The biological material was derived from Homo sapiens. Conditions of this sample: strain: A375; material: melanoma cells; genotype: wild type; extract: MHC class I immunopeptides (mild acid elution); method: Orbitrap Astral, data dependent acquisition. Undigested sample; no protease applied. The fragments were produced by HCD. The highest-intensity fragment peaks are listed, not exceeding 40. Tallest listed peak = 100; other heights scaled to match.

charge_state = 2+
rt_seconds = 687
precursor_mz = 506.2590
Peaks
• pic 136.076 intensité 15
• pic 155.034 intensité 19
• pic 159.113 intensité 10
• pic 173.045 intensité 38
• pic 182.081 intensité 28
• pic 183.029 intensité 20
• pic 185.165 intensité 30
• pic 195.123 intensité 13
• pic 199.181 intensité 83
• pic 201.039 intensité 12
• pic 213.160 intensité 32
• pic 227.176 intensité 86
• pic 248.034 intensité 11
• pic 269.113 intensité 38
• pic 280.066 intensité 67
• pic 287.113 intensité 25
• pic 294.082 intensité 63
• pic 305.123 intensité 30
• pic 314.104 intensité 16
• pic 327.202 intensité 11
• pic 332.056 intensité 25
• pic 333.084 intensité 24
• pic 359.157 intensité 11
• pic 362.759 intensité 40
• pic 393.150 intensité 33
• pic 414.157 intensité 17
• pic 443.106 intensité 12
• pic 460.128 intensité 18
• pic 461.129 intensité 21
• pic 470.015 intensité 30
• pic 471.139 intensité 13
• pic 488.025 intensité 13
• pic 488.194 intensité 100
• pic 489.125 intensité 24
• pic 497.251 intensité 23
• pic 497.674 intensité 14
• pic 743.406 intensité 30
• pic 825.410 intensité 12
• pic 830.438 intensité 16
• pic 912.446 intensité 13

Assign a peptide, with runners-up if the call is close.
VSERTGISY
ID confidence: very strong, 99%

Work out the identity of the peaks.
136.08 (immonium Y), 159.11 (a2), 182.08 (y1), 269.11 (y2), 497.25 (precursor-H2O 2+), 743.41 (b7), 825.41 (y7), 830.44 (b8), 912.45 (y8)

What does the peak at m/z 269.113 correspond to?
The identity of the m/z 269.113 peak is y2: the last 2 residues (SY), charge 1+.